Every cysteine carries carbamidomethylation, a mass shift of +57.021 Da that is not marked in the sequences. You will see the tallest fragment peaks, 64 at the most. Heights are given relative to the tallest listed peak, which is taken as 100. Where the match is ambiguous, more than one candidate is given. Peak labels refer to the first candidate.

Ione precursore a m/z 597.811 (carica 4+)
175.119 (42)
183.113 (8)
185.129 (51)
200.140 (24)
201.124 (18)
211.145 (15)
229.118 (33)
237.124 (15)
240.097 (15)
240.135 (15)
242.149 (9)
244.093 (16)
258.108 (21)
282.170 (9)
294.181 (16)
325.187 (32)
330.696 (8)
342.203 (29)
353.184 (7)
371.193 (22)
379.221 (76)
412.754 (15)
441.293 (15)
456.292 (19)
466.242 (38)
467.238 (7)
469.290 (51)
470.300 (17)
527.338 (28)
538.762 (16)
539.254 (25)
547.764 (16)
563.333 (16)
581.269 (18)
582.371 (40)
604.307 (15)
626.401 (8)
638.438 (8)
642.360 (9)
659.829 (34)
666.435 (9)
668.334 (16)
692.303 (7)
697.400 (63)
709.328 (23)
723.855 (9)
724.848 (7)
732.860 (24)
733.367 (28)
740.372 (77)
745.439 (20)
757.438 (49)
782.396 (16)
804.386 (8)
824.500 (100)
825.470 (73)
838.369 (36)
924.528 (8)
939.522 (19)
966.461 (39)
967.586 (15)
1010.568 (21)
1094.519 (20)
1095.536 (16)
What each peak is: 175.119 y1 | 342.203 internal LLD | 353.184 internal EQI-H2O | 371.193 internal EQI | 441.293 a4 | 466.242 y3 | 469.290 b4 | 538.762 y8-H2O^2 | 539.254 y8-NH3^2 | 547.764 y8^2 | 581.269 y4 | 582.371 b5 | 604.307 y9^2 | 659.829 y10-NH3^2 | 668.334 y10^2 | 692.303 y5-NH3 | 697.400 b6 | 709.328 y5 | 723.855 y11-H2O^2 | 732.860 y11^2 | 733.367 y11^2 iso1 | 782.396 y12^2 | 825.470 b7 | 838.369 y6 | 924.528 b8 | 966.461 y7 | 1094.519 y8
Best match: ARQLLDQVEQIQKEQDYQR
Estimated probability: 99%
PTMs: none; Calculated mass: 2387.2193 Da; Backbone bonds with an ion: 14 of 18; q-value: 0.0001; From protein: Transmembrane emp24 domain-containing protein 4 (Tmed4, Q8R1V4); Measured neutral mass: 2387.215 Da

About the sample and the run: Material from Mus musculus was analysed. Protein digestion was performed with trypsin. The measurements were made on Q Exactive.